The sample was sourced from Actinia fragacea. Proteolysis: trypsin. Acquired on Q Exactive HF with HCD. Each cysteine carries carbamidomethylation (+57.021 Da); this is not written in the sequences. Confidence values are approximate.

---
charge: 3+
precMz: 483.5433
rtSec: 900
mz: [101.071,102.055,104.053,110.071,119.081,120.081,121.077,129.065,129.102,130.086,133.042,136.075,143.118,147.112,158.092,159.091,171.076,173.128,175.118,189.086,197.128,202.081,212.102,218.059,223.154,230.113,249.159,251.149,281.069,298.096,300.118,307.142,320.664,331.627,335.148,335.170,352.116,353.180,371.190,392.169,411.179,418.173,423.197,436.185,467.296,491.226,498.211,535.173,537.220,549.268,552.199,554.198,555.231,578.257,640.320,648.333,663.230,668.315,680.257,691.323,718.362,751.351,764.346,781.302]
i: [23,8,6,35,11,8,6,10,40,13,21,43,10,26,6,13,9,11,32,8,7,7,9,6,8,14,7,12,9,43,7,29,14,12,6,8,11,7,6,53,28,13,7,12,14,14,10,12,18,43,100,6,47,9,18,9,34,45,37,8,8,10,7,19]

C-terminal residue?
Arginine, symbol R.

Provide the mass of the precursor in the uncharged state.
1447.608 Da, i.e. (m/z − 1.00728) × 3.

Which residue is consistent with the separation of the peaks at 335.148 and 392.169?
The step is 57.021; glycine (G) has residue mass 57.021 and matches it.

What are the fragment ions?
175.12 → y1
335.15 → y2
392.17 → y3
552.20 → y4
680.26 → y5
781.30 → y6
298.10 → b2
411.18 → b3
498.21 → b4
555.23 → b5
668.32 → b6
158.09 → y1-NH3
535.17 → y4-NH3
663.23 → y5-NH3
537.22 → b5-H2O
751.35 → b7-H2O
133.04 → a1
640.32 → a6
212.10 → internal TQ-H2O
218.06 → internal CG
223.15 → internal HL-CO
230.11 → internal TQ
251.15 → internal HL
101.07 → Imm-Q
110.07 → Imm-H

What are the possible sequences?
CHLSGITQCGCR [99%]

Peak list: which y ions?
y1, y2, y3, y4, y5 and y6.

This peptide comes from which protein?
Uncharacterized protein LOC116303311 (LOC116303311, A0A6P8INS9, Actinia tenebrosa), residues 61 to 72 (not unique: other genes encoding it, 1).

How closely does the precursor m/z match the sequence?
Taking 483.5446 as the calculated m/z, the error equals -2.6 ppm.